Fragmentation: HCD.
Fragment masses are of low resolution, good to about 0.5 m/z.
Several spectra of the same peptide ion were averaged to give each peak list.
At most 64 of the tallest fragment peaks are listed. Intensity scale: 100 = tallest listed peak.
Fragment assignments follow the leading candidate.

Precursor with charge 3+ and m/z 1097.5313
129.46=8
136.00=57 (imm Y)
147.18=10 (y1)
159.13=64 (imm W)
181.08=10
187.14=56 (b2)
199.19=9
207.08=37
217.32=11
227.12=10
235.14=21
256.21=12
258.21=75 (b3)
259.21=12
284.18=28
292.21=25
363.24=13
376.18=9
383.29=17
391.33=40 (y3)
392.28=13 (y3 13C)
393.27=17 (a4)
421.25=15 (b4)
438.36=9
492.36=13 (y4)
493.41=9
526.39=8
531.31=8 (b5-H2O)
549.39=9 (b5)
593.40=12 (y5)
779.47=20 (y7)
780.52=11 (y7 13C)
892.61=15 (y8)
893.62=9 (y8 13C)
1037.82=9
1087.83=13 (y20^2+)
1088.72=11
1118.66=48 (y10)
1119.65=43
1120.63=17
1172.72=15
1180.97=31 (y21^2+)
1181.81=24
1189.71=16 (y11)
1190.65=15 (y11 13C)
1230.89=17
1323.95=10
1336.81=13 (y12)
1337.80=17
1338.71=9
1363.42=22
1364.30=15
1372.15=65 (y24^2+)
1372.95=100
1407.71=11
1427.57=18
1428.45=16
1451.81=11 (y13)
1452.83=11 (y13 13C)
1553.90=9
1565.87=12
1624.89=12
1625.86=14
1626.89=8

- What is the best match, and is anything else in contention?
  1. SVAYQPWVWTAGNHELDFAPELGETTPFK (99%)

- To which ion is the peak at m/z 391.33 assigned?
  The peak at m/z 391.33 is y3: the last 3 residues (PFK), charge 1+.

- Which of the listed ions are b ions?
  b2, b3, b4 and b5.